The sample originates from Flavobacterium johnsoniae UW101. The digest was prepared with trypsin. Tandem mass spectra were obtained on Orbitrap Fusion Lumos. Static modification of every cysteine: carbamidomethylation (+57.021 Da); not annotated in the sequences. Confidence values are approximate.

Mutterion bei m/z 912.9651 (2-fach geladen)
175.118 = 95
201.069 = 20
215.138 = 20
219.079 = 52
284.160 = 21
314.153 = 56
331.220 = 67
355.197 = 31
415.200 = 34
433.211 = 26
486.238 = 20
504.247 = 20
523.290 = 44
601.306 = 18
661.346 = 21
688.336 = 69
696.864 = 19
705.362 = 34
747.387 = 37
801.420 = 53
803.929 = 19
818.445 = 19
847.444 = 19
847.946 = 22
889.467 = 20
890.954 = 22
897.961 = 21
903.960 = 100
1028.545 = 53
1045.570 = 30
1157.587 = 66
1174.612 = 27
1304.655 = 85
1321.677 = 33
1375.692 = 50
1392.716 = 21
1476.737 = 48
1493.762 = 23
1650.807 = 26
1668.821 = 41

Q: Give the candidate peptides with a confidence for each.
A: MSITAFENLISSAERR (prob. 99%)

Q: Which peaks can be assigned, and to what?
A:
175.118,y1+
201.069,b2-H2O+
215.138,int. IT
219.079,b2+
314.153,b3-H2O+
331.220,y2+
415.200,b4-H2O+
433.211,b4+
486.238,b5-H2O+
504.247,b5+
523.290,y9++
601.306,y5-NH3+
661.346,y11++
688.336,y6-NH3+
696.864,y12++
705.362,y6+
747.387,y13++
801.420,y7-NH3+
803.929,y14++
818.445,y7+
847.444,y15++
847.946,y15++ isotope
903.960,parent-H2O++
1028.545,y9-NH3+
1045.570,y9+
1157.587,y10-NH3+
1174.612,y10+
1304.655,y11-NH3+
1321.677,y11+
1375.692,y12-NH3+
1392.716,y12+
1476.737,y13-NH3+
1493.762,y13+
1650.807,b15+

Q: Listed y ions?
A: y1, y2, y6, y7, y9, y10, y11, y12, y13, y14 and y15.

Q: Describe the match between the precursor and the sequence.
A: Expected m/z 912.9673; deviation -2.4 ppm.

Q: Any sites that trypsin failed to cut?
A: Yes, 1: after R15.

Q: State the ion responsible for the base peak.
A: m/z 903.960 is labelled parent-H2O++, which refers to the whole peptide after loss of water.